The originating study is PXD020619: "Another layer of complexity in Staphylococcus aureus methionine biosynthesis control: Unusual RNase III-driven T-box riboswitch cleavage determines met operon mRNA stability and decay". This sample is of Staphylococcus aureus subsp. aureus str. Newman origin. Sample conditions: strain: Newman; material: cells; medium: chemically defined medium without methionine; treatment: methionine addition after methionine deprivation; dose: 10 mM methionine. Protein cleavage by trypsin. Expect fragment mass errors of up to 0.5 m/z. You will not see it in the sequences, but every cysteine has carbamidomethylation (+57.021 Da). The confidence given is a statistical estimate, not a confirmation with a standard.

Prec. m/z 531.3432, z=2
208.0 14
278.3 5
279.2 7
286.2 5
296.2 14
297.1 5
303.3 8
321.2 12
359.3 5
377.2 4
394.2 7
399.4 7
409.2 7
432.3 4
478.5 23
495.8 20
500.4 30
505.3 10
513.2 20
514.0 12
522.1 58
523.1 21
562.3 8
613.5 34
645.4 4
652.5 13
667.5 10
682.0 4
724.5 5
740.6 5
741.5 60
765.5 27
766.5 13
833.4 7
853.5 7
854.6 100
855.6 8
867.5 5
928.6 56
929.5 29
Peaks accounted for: y2 286.2, y3 399.4, y4 500.4, y5 613.5, y6 741.5, y7 854.6, y8++ 495.8, b2 208.0, b3 321.2, b5 562.3, y6-NH3 724.5, b3-H2O 303.3, b4-NH3 432.3, b6-H2O 645.4, precursor-H2O++ 522.1, y7 iso1 855.6
Best match: AK(+8)LQITLTR(+10)
Assignment confidence: near certain, 99%
Mods: a heavy SILAC label on K2 and a heavy SILAC label on R9
Elemental formula: C34[13C]12H86N8[15N]6O13
Monoisotopic mass: 1060.6723 Da
Backbone bonds with an ion: 7 of 8
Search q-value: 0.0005
From protein: Large ribosomal subunit protein uL30 (rpmD, A6QJ74)
Residues: 2-10
Species: Staphylococcus aureus
Measured neutral mass: 1060.672 Da
Order not shown by the fragments: T8-R9